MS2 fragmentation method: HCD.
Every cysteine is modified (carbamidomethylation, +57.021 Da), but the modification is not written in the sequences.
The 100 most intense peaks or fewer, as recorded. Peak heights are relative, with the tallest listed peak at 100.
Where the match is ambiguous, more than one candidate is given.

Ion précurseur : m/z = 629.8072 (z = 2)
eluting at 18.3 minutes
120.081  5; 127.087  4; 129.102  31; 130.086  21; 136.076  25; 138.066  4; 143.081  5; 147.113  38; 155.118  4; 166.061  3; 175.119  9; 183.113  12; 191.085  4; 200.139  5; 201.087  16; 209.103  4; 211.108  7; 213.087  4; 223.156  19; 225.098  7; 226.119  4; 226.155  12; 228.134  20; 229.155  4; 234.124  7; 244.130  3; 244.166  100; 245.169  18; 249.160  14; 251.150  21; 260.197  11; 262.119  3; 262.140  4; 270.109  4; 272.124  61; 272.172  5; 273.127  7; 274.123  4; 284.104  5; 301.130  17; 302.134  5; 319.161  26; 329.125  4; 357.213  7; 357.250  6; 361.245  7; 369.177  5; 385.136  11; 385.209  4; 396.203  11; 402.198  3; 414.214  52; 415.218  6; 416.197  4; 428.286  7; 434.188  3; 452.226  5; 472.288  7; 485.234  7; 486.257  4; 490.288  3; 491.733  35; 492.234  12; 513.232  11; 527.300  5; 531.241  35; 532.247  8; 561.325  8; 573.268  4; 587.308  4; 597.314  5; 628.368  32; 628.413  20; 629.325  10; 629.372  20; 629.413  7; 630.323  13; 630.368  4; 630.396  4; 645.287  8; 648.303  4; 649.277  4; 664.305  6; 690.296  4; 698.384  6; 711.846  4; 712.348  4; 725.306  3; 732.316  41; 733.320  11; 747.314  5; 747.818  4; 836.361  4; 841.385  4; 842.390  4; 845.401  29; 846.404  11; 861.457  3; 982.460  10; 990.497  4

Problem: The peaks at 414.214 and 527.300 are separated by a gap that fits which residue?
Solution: The residue mass of leucine or isoleucine (L/I) is 113.084, which matches the gap of 113.086.

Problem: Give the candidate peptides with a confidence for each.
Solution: LYHISNPN(+0.98)GDK
ID confidence: 99%
Also possible: none found

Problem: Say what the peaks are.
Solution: 147.113 (y1), 262.140 (y2), 319.161 (y3), 434.188 (y4), 531.241 (y5), 645.287 (y6), 732.316 (y7), 845.401 (y8), 982.460 (y9), 491.733 (y9^2+), 573.268 (y10^2+), 414.214 (b3), 527.300 (b4), 129.102 (y1-18), 130.086 (y1-17), 244.130 (y2-18), 513.232 (y5-18), 396.203 (b3-18), 249.160 (a2), 270.109 (internal PN(+0.98)G), 385.136 (internal PN(+0.98)GD), 452.226 (internal HISN), 136.076 (Imm-Y), 415.218 (b3 iso1), 492.234 (y9^2+ iso1), 532.247 (y5 iso1), 733.320 (y7 iso1), 846.404 (y8 iso1)

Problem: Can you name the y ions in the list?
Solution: y1, y2, y3, y4, y5, y6, y7, y8, y9 and y10.

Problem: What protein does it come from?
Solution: Actin-related protein 2/3 complex subunit 2 (ARPC2, O15144), residues 42 to 52.

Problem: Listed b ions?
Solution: b3 and b4.

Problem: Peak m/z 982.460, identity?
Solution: The signal at m/z 982.460 is annotated y9: the last 9 residues (HISNPNGDK), charge 1+.